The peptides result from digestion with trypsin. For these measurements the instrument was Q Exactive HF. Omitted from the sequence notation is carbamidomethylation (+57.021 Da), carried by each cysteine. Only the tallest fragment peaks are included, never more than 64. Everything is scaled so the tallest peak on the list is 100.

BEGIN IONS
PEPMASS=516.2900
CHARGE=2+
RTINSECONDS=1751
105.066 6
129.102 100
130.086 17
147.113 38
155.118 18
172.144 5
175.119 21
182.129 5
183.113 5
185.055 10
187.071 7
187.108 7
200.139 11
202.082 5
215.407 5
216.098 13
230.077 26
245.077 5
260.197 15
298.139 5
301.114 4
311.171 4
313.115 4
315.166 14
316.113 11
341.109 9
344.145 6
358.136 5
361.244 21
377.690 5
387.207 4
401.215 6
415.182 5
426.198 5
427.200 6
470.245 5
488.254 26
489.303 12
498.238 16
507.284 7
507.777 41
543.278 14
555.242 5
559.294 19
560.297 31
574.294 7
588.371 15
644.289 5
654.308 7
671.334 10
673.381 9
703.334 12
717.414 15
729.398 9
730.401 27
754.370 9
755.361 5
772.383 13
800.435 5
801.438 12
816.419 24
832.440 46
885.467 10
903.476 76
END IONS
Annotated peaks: {"y1+": 147.113, "y2+": 260.197, "y3+": 361.244, "y4+": 489.303, "y5+": 588.371, "y6+": 717.414, "y7+": 832.440, "y8+": 903.476, "b2+": 200.139, "b3+": 315.166, "b5+": 543.278, "b6+": 671.334, "b7+": 772.383, "b8+": 885.467, "y1-H2O+": 129.102, "y1-NH3+": 130.086, "b2-H2O+": 182.129, "b2-NH3+": 183.113, "b3-NH3+": 298.139, "b4-H2O+": 426.198, "b6-NH3+": 654.308, "b7-H2O+": 754.370, "b7-NH3+": 755.361, "b7-H2O++": 377.690, "a2+": 172.144, "parent-H2O++": 507.284, "parent-NH3++": 507.777, "int. AD": 187.071, "int. DE": 245.077, "int. ADE": 316.113, "int. DEV": 344.145, "int. ADEV": 415.182}
First choice: KADEVQTLK (almost certain, 99%)
Mods: none; Elemental formula: C44H78N12O16; Matched intensity: 60%; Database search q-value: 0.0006; Termini: one end was not made by the enzyme; Order not fixed by the main ion series: none